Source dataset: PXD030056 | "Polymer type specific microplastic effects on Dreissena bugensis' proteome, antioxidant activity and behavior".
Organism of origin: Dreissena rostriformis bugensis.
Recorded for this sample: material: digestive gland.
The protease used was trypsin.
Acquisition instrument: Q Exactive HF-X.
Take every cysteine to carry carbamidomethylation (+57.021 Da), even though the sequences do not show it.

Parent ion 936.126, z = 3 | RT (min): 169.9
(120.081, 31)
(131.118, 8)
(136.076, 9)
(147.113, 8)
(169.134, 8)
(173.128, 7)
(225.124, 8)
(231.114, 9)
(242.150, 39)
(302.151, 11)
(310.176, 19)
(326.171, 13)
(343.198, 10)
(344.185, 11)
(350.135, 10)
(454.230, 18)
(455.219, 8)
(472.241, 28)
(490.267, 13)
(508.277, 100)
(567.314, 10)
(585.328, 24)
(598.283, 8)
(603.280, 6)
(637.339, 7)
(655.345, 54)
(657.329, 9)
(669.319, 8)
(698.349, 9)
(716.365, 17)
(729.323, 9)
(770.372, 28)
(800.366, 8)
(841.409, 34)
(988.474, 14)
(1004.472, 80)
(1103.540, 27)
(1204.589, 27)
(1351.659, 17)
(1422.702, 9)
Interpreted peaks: 147.11 is y1 +K; 310.18 is y2 +Y; 508.28 is y4 +PT; 655.35 is y5 +F; 770.37 is y6 +D; 841.41 is y7 +A; 1004.47 is y8 +Y; 1103.54 is y9 +V; 1204.59 is y10 +T; 1351.66 is y11 +F; 1422.70 is y12 +A; 242.15 is b2 +IQ; 343.20 is b3 +T; 472.24 is b4 +E; 585.33 is b5 +I; 716.37 is b6 +M; 988.47 is b9 +TNG; 490.27 is y4-H2O; 637.34 is y5-H2O; 225.12 is b2-NH3; 326.17 is b3-NH3; 454.23 is b4-H2O; 455.22 is b4-NH3; 567.31 is b5-H2O; 698.35 is b6-H2O; 350.14 is internal YAD; 120.08 is immonium F; 136.08 is immonium Y
Leading candidate: IQTEIMTNGPVEAAFTVYADFPTYK 99%
Chemical formula: C129H192N28O40S | Calculated mass: 2805.3571 Da | Share of listed intensity explained: 87% | Bond coverage: 17 of 24 | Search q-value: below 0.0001 | From protein: Cathepsin B-like cysteine proteinase (DPMN_021154, A0A9D4SAV5) | Protein positions: 242-266